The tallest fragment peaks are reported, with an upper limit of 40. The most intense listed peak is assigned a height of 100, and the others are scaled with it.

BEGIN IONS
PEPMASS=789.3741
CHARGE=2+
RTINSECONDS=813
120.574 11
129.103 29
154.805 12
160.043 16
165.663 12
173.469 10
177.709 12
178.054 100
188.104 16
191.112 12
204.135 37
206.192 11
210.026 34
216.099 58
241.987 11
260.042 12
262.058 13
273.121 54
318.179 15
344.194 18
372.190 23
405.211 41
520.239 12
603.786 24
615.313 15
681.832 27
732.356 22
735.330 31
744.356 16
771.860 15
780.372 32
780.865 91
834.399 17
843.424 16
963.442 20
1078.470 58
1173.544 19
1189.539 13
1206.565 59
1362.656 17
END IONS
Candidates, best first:
1) NTGVKDEVNTDSNGK - 0.99
Mods: none | Precursor mass error: +0.5 ppm | Intensity explained: 73% | Cleavages seen: 12 of 14 | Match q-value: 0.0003 | Precursor neutral mass: 1576.734 Da
Assignments:
129.103: y1-H2O
188.104: a2
204.135: y2
216.099: b2
273.121: b3
318.179: y3
344.194: a4
372.190: b4
405.211: y4
520.239: y5
603.786: y11++
615.313: b6
681.832: y13++
732.356: y14++
735.330: y7
744.356: b7
780.372: precursor-H2O++
780.865: precursor-NH3++
834.399: y8
843.424: b8
963.442: y9
1078.470: y10
1173.544: b11
1189.539: y11-NH3
1206.565: y11
1362.656: y13

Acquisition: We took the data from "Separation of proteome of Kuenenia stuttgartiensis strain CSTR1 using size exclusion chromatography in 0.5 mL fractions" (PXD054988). The biological material was derived from Candidatus Kuenenia stuttgartensis. Cell extract of the anammox bacterium Kuenenia stuttgartiensis strain CSTR1 was separated by size exclusion chromatography into 0.5 mL fractions. Each fraction and the crude extract were analysed by shotgun proteomics to map protein elution profiles. Sample details: run type: fraction series; strain: CSTR1; material: cell extract; extract: size exclusion fraction F3 (0.5 mL); fraction: F3. Proteins were digested with trypsin. Tandem mass spectra were obtained on Orbitrap Fusion by means of HCD fragmentation.